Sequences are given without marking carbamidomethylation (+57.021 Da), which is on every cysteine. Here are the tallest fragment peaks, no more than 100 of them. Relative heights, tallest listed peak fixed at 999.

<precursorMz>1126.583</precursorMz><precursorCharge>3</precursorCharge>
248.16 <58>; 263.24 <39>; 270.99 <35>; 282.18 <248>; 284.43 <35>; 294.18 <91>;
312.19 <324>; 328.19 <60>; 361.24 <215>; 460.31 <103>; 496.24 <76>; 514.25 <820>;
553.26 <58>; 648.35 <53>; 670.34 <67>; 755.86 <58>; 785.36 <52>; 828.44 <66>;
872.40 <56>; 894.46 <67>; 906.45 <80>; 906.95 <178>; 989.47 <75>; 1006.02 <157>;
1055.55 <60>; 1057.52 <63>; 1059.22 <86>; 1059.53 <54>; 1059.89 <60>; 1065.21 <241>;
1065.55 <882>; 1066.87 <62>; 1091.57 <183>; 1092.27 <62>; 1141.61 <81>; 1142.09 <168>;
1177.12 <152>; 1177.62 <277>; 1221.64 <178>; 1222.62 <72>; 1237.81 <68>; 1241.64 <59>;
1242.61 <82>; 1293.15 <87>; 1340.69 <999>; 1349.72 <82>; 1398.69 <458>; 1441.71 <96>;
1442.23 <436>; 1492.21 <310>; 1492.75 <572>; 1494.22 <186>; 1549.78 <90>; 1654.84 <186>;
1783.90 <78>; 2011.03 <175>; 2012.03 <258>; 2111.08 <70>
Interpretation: LAPITSDPTEATAVGAVEASFKCCSGAIIVLTK
Estimated confidence: 0.90
Competing matches: none close
Formula: C147H245N37O49S2
Neutral mass: 3376.727 Da
Stretches of unproven order: L1-A2, I4-T5, S6-D7, P8-T9, T12-A13, G15-V17, A19-F21, C23-I29, T32-K33
Peak identities:
y2 248.16
b3 282.18
internal PIT-H2O 294.18
internal PIT 312.19
y3 361.24
y4 460.31
internal PITSD 514.25
y19^2 1006.02
y20^2 1055.55
y31^3 1065.21
y31^3 iso1 1065.55
y22^2 1141.61
y23^2 1177.12
y23^2 iso1 1177.62
y11 1221.64
y24^2 1241.64
y26^2 1340.69
y12 1349.72
y28^2 1441.71
y15 1654.84
y16 1783.90
y19 2011.03
y19 iso1 2012.03

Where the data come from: The sample was sourced from Homo sapiens. Conditions of this sample: run type: fraction series; strain: MHCC97H; material: cells; health: hepatocellular carcinoma; method: Q Exactive, data-dependent LC-MS/MS; fraction: fraction 14. Fragmentation was done with HCD.